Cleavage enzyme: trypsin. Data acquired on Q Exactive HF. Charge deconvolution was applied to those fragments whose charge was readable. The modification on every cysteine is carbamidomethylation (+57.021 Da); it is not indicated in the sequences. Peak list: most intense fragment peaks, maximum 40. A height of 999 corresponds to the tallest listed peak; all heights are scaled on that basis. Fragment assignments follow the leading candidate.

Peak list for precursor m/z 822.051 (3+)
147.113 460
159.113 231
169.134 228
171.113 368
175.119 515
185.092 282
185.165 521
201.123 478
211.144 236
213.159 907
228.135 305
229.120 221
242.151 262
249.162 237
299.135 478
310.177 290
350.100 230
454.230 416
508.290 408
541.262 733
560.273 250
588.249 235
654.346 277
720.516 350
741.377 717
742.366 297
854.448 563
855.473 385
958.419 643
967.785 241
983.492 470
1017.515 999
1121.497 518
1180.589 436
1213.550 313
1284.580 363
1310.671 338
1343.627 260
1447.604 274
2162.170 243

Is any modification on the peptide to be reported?
The answer is yes: oxidation on M8.

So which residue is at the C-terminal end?
Lysine, K.

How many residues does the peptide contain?
21 residues in total.

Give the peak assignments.
- y_1, 147.113
- int LG, 171.113
- int SL, 201.123
- y_2, 310.177
- int SM(ox)D, 350.100
- y_4, 454.230
- b_5, 508.290
- y_5, 541.262
- y_6, 654.346
- y_7, 741.377
- y_8, 854.448
- b_9, 958.419
- y_9, 1017.515
- b_10, 1121.497
- y_10, 1180.589
- b_11, 1284.580
- y_11, 1343.627
- b_12, 1447.604

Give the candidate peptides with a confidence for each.
HSLGITSM(ox)DYYYYLSLSGSYK, probability 99%